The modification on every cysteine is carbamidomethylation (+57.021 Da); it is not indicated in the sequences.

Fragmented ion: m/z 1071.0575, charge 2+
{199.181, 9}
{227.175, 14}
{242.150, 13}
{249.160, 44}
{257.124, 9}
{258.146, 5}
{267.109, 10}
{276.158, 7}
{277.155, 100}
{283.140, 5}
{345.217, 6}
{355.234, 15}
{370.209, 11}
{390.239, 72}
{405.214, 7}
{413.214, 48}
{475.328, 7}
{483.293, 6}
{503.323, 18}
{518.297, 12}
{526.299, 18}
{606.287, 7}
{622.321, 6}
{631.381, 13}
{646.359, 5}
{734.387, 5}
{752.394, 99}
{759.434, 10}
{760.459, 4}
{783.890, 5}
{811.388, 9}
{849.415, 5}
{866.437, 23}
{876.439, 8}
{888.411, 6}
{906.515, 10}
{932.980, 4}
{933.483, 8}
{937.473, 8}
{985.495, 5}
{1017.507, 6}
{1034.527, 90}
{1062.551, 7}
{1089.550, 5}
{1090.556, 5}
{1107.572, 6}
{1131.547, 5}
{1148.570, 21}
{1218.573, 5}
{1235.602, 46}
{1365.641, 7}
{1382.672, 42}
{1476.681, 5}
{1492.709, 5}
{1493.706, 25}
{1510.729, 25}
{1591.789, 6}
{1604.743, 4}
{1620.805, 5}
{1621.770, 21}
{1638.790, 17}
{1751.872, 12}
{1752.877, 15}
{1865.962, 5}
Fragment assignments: y2 = 276.16; y3 = 413.21; y4 = 526.30; y6 = 752.39; y7 = 866.44; y8 = 937.47; y9 = 1034.53; y10 = 1148.57; y11 = 1235.60; y12 = 1382.67; y13 = 1510.73; y14 = 1638.79; y15 = 1751.87; y15++ = 876.44; y16++ = 932.98; b2 = 277.16; b3 = 390.24; b4 = 503.32; b5 = 631.38; b6 = 759.43; b7 = 906.52; b16 = 1865.96; b16++ = 933.48; y2-H2O = 258.15; y6-H2O = 734.39; y7-NH3 = 849.42; y9-NH3 = 1017.51; y10-NH3 = 1131.55; y11-NH3 = 1218.57; y12-NH3 = 1365.64; y13-H2O = 1492.71; y13-NH3 = 1493.71; y14-NH3 = 1621.77; y14-NH3++ = 811.39; b9-NH3 = 1090.56; a2 = 249.16; a4 = 475.33; parent-NH3++ = 1062.55; int. II-CO = 199.18; int. II = 227.18; int. LQ = 242.15; int. QQ = 257.12; int. HE = 267.11; int. NPA = 283.14; int. ILQ = 355.23; int. LQQ = 370.21; int. ILQQ = 483.29; int. PEIHE = 606.29; int. PANPEI = 622.32; y15 isotope = 1752.88
Proposed sequence: YIILQQFSNPANPEIHEK
Chance of being right: 0.99
Mods: none
Calculated mass: 2140.0953 Da
Share of listed intensity explained: 92%
Cleavages seen: 14 of 17
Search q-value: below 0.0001
From protein: Cysteine synthase (cysK, A0A6L9JIC4)
Observed mass: 2140.100 Da

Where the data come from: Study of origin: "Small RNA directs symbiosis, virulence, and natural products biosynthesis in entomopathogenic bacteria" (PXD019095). The material is from Photorhabdus laumondii. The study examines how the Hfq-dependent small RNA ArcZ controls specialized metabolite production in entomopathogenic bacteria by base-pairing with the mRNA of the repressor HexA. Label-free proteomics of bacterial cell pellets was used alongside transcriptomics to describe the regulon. Proteolytic enzyme: trypsin. The experiment used Q Exactive as its mass spectrometer.